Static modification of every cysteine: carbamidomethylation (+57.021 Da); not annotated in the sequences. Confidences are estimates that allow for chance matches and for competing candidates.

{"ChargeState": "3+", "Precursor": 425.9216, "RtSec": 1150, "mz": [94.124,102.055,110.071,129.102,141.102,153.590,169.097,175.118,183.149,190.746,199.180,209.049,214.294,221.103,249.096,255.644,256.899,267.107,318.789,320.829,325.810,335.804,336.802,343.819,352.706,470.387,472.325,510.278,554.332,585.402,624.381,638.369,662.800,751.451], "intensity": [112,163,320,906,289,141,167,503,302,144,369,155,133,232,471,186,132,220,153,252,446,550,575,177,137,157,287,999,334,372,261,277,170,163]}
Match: APIGSVLKPTHR
Confidence: probable, 90%
PTMs: none
Molecular formula: C57H98N18O15
Backbone bonds with an ion: 5 of 11
Species: Nitrospira moscoviensis
Residues the ladder does not order: A1-P2, I3-V6, P9-H11
Matched peaks: 110.071 immonium H | 141.102 a2 | 169.097 b2 | 175.118 y1 | 255.644 y4^2+ | 510.278 y4 | 554.332 y10^2+ | 638.369 y5 | 751.451 y6

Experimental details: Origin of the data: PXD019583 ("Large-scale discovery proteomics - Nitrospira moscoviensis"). Sample: Nitrospira moscoviensis. Experimental condition: run type: fraction series; strain: M-1; genome: NZ_CP011801.1; material: cells; medium: NOB mineral salts medium with nitrite; setting: membrane bioreactor, steady state; extract: soluble protein fraction, high pH reversed-phase fractionated; fraction: high pH fraction 6. The protease here was trypsin. Analysis was carried out on Q Exactive.